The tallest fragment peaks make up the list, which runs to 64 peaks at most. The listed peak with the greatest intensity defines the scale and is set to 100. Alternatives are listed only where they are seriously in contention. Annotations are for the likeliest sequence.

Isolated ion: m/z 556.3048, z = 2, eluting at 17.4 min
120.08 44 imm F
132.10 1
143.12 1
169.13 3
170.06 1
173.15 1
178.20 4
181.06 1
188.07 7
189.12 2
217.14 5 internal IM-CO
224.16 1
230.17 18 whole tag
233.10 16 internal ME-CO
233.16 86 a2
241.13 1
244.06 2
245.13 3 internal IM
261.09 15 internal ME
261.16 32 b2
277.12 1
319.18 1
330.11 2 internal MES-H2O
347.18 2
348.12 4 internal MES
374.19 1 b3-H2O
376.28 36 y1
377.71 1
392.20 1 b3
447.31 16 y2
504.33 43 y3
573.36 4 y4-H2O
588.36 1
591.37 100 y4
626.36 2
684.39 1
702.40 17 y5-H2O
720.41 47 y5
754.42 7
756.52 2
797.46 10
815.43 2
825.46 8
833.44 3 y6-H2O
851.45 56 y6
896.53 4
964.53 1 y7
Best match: FIMESGAK(tmt) (prob. 99%)
Modifications: a TMT 6/10/11-plex tag on K8 | Molecular formula: C47[13C]4H83N10[15N]O14S | Calculated mass: 1110.5946 Da | Precursor mass error: +0.4 ppm | Matched intensity: 89% | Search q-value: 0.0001 | Protein's organism: Mus musculus

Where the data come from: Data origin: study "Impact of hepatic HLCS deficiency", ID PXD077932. organism=Mus musculus. Sample conditions: run type: fraction series; material: liver; genotype: Hlcs floxed; time: 24 h fasted; tmt mix: eGFP-injected control and iCre-injected Hlcs liver knockout; fraction: 1. Digestion was done with trypsin. MS2 spectra: HCD, acquired on Orbitrap Fusion Lumos.